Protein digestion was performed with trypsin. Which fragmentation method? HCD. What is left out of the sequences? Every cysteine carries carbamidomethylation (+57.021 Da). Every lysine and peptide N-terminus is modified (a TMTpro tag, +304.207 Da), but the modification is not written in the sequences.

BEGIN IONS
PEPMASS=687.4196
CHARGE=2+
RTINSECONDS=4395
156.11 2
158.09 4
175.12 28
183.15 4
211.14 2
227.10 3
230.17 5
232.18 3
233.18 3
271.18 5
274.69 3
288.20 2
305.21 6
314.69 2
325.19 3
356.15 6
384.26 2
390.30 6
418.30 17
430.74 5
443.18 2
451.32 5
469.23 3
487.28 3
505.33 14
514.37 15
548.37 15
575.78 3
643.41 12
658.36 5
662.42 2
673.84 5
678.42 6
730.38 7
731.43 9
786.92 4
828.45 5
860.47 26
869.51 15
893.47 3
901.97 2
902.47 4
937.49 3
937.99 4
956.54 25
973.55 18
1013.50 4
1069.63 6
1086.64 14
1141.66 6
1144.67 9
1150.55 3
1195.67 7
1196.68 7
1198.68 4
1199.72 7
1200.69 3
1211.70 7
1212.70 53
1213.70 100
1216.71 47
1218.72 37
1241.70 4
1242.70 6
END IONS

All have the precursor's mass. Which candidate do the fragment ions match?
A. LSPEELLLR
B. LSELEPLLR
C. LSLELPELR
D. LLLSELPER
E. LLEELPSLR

Final answer: A, LSPEELLLR. How many b and y ions match? 13 for A, 9 for B, 8 for C, 5 for D and 6 for E.

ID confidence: confident, 99%
Peak labels:
- 158.09: y1-NH3
- 175.12: y1
- 271.18: y2-NH3
- 288.20: y2
- 305.21: intact tag
- 356.15: int. PEE
- 384.26: y3-NH3
- 390.30: a1
- 418.30: b1
- 443.18: int. SPEE
- 469.23: int. PEEL
- 505.33: b2
- 514.37: y4
- 643.41: y5
- 678.42: prec-H2O^2
- 731.43: b4
- 860.47: b5
- 869.51: y7
- 956.54: y8
- 973.55: b6
- 1086.64: b7
- 1199.72: b8